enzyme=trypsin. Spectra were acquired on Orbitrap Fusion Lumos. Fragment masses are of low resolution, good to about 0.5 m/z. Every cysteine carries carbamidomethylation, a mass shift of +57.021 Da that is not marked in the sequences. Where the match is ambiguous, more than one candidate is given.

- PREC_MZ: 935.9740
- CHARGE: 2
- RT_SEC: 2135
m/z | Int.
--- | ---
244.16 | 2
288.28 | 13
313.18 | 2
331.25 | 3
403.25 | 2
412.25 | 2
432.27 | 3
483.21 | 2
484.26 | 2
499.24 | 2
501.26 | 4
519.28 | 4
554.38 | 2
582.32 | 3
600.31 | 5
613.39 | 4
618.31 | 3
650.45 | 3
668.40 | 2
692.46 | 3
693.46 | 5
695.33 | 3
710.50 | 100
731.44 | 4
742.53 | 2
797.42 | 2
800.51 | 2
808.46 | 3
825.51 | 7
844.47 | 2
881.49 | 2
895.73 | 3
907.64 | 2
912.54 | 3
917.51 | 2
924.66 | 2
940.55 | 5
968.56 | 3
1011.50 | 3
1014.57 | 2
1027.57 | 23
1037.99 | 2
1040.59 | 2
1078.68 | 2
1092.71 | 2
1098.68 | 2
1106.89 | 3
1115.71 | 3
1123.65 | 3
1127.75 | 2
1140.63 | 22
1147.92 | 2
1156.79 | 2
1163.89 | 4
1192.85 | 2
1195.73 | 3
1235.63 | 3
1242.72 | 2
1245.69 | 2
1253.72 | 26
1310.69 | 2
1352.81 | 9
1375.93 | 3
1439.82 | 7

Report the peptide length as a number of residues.
Residue count: 17.

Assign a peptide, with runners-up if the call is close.
TSDQSVLLSDDPPLDLR
Conf.: 0.99
Could also be: -

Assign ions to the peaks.
288.28 y2, 403.25 y3, 432.27 b4, 501.26 b5-H2O, 519.28 b5, 600.31 b6-H2O, 613.39 y5, 618.31 b6, 692.46 y6-H2O, 693.46 y6-NH3, 710.50 y6, 731.44 b7, 808.46 y7-NH3, 825.51 y7, 844.47 b8, 940.55 y8, 1027.57 y9, 1123.65 y10-NH3, 1140.63 y10, 1235.63 y11-H2O, 1253.72 y11, 1352.81 y12, 1439.82 y13

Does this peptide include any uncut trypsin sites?
Count: 0.

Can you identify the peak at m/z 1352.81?
The annotation at m/z 1352.81 is y12, which stands for the last 12 residues (VLLSDDPPLDLR), charge 1+.

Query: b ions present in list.
b4, b5, b6, b7 and b8.